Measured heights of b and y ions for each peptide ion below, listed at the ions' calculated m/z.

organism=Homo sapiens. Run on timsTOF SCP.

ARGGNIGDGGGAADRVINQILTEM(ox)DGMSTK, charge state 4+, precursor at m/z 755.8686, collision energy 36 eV
(285.1613 82) = b6^2
(456.2314 100) = b5
(492.2363 76) = b12^2
(569.3154 66) = b6
(626.3369 68) = b7
(663.3189 59) = b15^2
(712.8531 89) = b16^2
(741.3638 54) = b8
(769.3951 6) = b17^2
(785.3168 44) = y7
(826.4166 51) = b18^2
(890.4459 89) = b19^2
(912.4282 69) = b11
(914.3594 26) = y8
(946.9879 49) = b20^2
(1015.4071 66) = y9
(1128.4911 39) = y10
(1169.5294 36) = b14
(1340.1393 6) = y26^2

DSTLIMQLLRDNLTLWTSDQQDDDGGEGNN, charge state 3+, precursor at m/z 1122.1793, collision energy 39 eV
(304.1252 63) = y3
(417.1980 31) = b4
(433.1678 48) = y4
(490.1892 70) = y5
(530.2820 29) = b5
(547.2107 99) = y6
(586.3288 69) = b10^2
(661.3225 40) = b6
(662.2376 40) = y7
(700.8638 46) = b12^2
(757.4058 82) = b13^2
(777.2646 77) = y8
(789.3811 32) = b7
(807.9296 38) = b14^2
(864.4717 52) = b15^2
(892.2915 33) = y9
(902.4652 46) = b8
(957.5113 82) = b16^2
(1008.0352 32) = b17^2
(1015.5493 28) = b9
(1020.3501 41) = y10
(1109.0647 45) = b19^2
(1148.4087 6) = y11
(1171.6504 31) = b10
(1175.4944 100) = y21^2
(1237.1232 41) = b21^2
(1263.4357 8) = y12
(1350.4677 31) = y13
(1451.5153 43) = y14
(1466.6851 27) = b26^2
(1531.2120 41) = y27^2

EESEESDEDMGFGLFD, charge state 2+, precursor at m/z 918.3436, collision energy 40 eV
(281.1132 100) = y2
(394.1973 27) = y3
(451.2187 32) = y4
(475.1671 37) = b4
(598.2872 40) = y5
(604.2097 45) = b5
(655.3086 42) = y6
(691.2417 44) = b6
(786.3491 30) = y7
(806.2687 43) = b7
(901.3760 23) = y8
(935.3112 33) = b8

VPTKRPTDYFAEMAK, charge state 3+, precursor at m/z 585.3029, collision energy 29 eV
(349.1904 12) = y3
(448.2534 83) = b8^2
(478.2330 39) = y4
(529.7851 37) = b9^2
(549.2701 32) = y5
(638.8379 68) = b11^2
(664.8188 73) = y11^2
(696.3385 28) = y6
(703.3591 55) = b12^2
(728.8663 53) = y12^2
(768.8794 100) = b13^2
(779.3901 67) = y13^2
(827.9165 60) = y14^2
(859.4019 19) = y7

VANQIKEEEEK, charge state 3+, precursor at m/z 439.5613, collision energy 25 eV
(276.1554 35) = y2
(392.2216 18) = b7^2
(396.1927 16) = y6^2
(405.1980 20) = y3
(413.2143 10) = b4
(452.7347 20) = y7^2
(516.7640 29) = y8^2
(521.2642 21) = b9^2
(534.2406 21) = y4
(573.7855 44) = y9^2
(585.7855 28) = b10^2
(609.3041 100) = y10^2
(663.2832 18) = y5
(791.3781 31) = y6
(904.4622 34) = y7
(912.4785 10) = b8
(1032.5208 9) = y8

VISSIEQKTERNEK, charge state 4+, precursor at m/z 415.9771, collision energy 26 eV
(387.2238 80) = b4
(388.6985 80) = y6^2
(443.2556 88) = b8^2
(452.7460 100) = y7^2
(516.7753 79) = y8^2
(546.2994 70) = y4
(581.2966 22) = y9^2
(637.8386 98) = y10^2
(675.3420 15) = y5
(681.3546 87) = y11^2
(724.8706 86) = y12^2
(776.3897 80) = y6
(904.4847 50) = y7
(1032.5432 83) = y8
(1161.5858 51) = y9

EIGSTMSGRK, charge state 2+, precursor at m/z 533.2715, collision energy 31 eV
(300.1554 20) = b3
(360.2354 76) = y3
(447.2674 94) = y4
(578.3079 79) = y5
(619.2756 71) = b6
(679.3556 100) = y6
(766.3876 39) = y7
(823.4091 50) = y8
(919.4302 67) = b9

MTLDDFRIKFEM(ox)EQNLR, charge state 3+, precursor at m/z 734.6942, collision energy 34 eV
(233.0954 82) = b2
(461.2065 51) = b4
(530.3045 66) = y4
(541.7504 88) = y8^2
(576.2334 35) = b5
(634.3288 100) = b10^2
(659.3471 78) = y5
(806.3825 31) = y6
(813.9247 43) = y12^2
(928.9516 88) = y14^2
(935.4251 27) = y7
(985.4937 82) = y15^2
(992.4870 24) = b8

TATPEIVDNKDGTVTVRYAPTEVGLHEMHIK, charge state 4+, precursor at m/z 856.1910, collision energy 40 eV
(274.1397 75) = b3
(397.2558 9) = y3
(532.2895 94) = y9^2
(657.3389 77) = y5
(695.8610 82) = y12^2
(712.3876 93) = b7
(827.4146 100) = b8
(964.5033 55) = y8
(1180.0924 72) = b22^2

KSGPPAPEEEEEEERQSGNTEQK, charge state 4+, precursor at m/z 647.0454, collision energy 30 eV
(467.2613 52) = b5
(538.2984 39) = b6
(576.2644 96) = b11^2
(588.7838 8) = y10^2
(619.3046 19) = y5
(717.8264 100) = y12^2
(763.3581 15) = y7
(782.3477 89) = y13^2
(911.3903 77) = y15^2
(975.9116 91) = y16^2
(1022.4789 60) = b10

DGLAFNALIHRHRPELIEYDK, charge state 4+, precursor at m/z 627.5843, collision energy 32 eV
(286.1397 97) = b3
(357.1768 44) = b4
(425.2031 100) = y3
(581.8088 75) = y9^2
(689.3253 90) = b7
(864.4581 42) = b15^2
(909.4564 26) = y7

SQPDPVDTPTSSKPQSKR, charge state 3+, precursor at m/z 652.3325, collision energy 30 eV
(216.0979 25) = b2
(428.1776 32) = b4
(525.2303 26) = b5
(608.8359 45) = y11^2
(615.3573 30) = y5
(764.4099 49) = y14^2
(821.9234 54) = y15^2
(830.4843 41) = y7
(870.4498 100) = y16^2
(917.5163 11) = y8
(1115.6167 37) = y10